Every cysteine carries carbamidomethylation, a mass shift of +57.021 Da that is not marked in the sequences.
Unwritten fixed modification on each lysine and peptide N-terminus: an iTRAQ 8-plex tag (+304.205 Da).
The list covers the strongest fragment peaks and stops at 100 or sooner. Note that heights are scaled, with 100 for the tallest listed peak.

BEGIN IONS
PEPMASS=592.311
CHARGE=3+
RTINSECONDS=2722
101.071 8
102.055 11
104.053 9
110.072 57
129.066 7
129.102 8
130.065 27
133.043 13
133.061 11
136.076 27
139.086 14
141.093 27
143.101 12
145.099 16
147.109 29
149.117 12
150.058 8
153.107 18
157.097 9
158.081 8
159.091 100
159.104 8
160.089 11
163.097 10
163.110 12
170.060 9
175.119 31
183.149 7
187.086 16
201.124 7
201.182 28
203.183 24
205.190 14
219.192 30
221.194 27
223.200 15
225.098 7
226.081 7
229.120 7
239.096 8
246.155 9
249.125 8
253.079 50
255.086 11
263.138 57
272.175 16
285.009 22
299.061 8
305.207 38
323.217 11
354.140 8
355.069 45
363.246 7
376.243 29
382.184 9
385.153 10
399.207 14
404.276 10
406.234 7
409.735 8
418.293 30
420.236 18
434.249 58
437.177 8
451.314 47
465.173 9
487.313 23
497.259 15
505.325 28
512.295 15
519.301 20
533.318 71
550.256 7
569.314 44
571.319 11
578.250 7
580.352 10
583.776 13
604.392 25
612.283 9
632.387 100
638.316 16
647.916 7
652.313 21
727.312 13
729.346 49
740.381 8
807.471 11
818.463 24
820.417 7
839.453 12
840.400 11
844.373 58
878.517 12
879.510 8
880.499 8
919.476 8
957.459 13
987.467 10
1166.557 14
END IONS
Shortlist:
- EVVWIDCGIH[Oxidation]AR, highly likely
Modified residues: oxidation on H10
Molecular formula: C71[13C]7H123N22[15N]O22S
Explained intensity: 37%
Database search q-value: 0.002
Protein match: Carboxypeptidase A2-like (C7M84_015306, A0A423U9K3)
Location: 196-207
Measured neutral mass: 1773.911 Da
Fragment assignments: 175.119 (y(1)), 246.155 (y(2)), 399.207 (y(3)), 512.295 (y(4)), 569.314 (y(5)), 729.346 (y(6)), 844.373 (y(7)), 957.459 (y(8)), 434.249 (b(1)), 533.318 (b(2)), 632.387 (b(3)), 818.463 (b(4)), 382.184 (y(3)-NH3), 505.325 (a(2)), 604.392 (a(3)), 102.055 (E immonium), 110.072 (H immonium), 133.043 (C(cam) immonium), 159.091 (W immonium)

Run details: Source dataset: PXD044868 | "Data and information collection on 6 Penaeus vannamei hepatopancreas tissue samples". This sample is of Penaeus vannamei origin. Sample details: material: hepatopancreas; treatment: white spot syndrome virus infection; time: 12 h post infection. Proteolytic enzyme: trypsin. The measurements were made on Q Exactive HF.